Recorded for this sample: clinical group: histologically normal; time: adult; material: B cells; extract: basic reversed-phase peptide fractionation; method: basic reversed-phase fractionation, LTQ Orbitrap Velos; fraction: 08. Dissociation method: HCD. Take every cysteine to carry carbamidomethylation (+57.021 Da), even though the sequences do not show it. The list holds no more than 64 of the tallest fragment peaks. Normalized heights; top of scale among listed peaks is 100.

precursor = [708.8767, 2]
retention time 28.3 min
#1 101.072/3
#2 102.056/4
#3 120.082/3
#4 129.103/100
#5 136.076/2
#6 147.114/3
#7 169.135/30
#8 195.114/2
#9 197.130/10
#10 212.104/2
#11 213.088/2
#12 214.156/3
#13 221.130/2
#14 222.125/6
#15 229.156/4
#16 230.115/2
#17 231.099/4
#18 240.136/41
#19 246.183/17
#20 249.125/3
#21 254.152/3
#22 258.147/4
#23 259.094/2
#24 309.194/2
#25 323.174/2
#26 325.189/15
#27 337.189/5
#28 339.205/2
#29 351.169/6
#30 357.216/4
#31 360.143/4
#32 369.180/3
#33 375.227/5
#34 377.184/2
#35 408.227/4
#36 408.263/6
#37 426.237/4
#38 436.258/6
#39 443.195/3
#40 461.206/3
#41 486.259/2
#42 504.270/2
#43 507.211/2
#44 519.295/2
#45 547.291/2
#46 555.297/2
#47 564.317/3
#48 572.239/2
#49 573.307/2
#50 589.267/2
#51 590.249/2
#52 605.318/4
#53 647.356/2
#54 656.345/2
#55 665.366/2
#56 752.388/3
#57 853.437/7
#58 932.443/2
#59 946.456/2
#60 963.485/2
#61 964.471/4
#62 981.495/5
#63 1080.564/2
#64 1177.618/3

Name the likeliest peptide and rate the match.
[-17.0265]-QKPVQTFTEEKV (99%)

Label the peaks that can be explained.
* 101.072 = imm(Q)
* 102.056 = imm(E)
* 120.082 = imm(F)
* 222.125 = b2-H2O
* 229.156 = y2-NH3
* 240.136 = b2
* 246.183 = y2
* 309.194 = a3
* 325.189 = internal PVQ
* 337.189 = b3
* 357.216 = y3-H2O
* 360.143 = internal TEE
* 375.227 = y3
* 377.184 = internal QTF
* 408.263 = a4
* 426.237 = internal PVQT
* 436.258 = b4
* 486.259 = y4-H2O
* 504.270 = y4
* 507.211 = internal FTEE
* 547.291 = b5-NH3
* 564.317 = b5
* 573.307 = internal PVQTF
* 605.318 = y5
* 647.356 = b6-H2O
* 665.366 = b6
* 752.388 = y6
* 853.437 = y7
* 963.485 = y8-H2O
* 964.471 = y8-NH3
* 981.495 = y8
* 1080.564 = y9
* 1177.618 = y10

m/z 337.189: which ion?
That's b3 at m/z 337.189, in other words the first 3 residues (QKP), charge 1+.

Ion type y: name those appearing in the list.
y2, y3, y4, y5, y6, y7, y8, y9 and y10.

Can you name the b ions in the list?
b2, b3, b4, b5 and b6.